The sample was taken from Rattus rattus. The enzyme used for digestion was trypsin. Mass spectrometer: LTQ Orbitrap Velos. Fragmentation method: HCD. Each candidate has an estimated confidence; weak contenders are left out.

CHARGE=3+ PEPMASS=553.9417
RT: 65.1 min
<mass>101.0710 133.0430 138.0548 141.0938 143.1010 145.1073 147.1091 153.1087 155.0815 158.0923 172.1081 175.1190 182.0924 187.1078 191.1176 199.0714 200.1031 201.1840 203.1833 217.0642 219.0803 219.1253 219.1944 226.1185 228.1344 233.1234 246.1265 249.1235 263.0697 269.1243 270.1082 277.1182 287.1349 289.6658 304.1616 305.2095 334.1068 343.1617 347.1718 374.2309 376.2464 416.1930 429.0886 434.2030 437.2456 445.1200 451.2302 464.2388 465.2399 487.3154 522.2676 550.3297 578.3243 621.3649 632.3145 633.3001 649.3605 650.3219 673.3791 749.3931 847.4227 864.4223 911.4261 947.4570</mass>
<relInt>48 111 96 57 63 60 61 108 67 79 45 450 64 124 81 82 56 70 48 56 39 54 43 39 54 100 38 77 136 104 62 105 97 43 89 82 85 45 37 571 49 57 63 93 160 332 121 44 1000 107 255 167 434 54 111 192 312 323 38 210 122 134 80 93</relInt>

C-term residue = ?
R, arginine.

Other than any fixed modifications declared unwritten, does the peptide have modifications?
The answer is yes: an iTRAQ 8-plex tag on the N-terminus, carbamidomethylation on C1 and oxidation on M4.

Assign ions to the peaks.
175.12: y1 +R; 304.16: y2 +E; 451.23: y3 +F; 226.12: y3^2+; 522.27: y4 +A; 650.32: y5 +Q; 749.39: y6 +V; 864.42: y7 +D; 465.24: b1 +(itraq8)-C(cam); 578.32: b2 +L; 649.36: b3 +A; 911.43: b5 +M(ox)D; 158.09: y1-17; 287.13: y2-17; 434.20: y3-17; 632.31: y5-18; 633.30: y5-17; 947.46: y8-64; 847.42: b5-64; 437.25: a1; 550.33: a2; 621.36: a3; 172.11: int. QA-28; 200.10: int. QA; 219.08: int. AM(ox); 228.13: int. VQ; 249.12: int. FE-28; 263.07: int. M(ox)D; 277.12: int. FE; 334.11: int. AM(ox)D; 343.16: int. DVQ; 347.17: int. QAF; 101.07: immonium Q; 133.04: immonium C(cam); 305.21: intact tag

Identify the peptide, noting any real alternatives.
(itraq8)-C(cam)LAM(ox)DVQAFER, 99%

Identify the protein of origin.
cAMP-dependent protein kinase type II-beta regulatory subunit (Prkar2b, P12369, Rattus norvegicus), residues 371 to 381.

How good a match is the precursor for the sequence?
The computed m/z is 553.9427; the error is therefore -1.8 ppm.

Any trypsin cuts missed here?
Missed sites: 0.